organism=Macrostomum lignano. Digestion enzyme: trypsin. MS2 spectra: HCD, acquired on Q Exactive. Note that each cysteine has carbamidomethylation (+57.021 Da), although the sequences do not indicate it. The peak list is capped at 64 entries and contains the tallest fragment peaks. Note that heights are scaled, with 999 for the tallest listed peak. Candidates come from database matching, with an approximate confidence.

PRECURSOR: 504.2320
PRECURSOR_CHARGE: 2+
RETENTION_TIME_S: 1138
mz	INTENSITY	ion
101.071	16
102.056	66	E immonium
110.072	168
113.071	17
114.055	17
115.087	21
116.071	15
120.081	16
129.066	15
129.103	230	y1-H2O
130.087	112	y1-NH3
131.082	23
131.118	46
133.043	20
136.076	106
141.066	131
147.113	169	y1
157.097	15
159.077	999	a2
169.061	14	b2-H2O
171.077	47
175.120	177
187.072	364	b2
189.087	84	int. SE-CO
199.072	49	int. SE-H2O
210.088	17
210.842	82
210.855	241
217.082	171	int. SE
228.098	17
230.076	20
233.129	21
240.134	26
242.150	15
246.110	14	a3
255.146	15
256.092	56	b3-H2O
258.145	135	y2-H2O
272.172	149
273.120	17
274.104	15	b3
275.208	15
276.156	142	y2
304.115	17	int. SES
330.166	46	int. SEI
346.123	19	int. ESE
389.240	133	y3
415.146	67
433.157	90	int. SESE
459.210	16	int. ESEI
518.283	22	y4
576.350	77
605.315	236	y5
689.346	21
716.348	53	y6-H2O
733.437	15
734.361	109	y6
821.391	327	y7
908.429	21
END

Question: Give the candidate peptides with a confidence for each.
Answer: DASESEIEK [99%]

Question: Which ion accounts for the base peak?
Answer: The identity of the m/z 159.077 peak is a2: the first 2 residues (DA), charge 1+, minus CO.

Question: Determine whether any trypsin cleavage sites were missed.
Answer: The peptide contains none.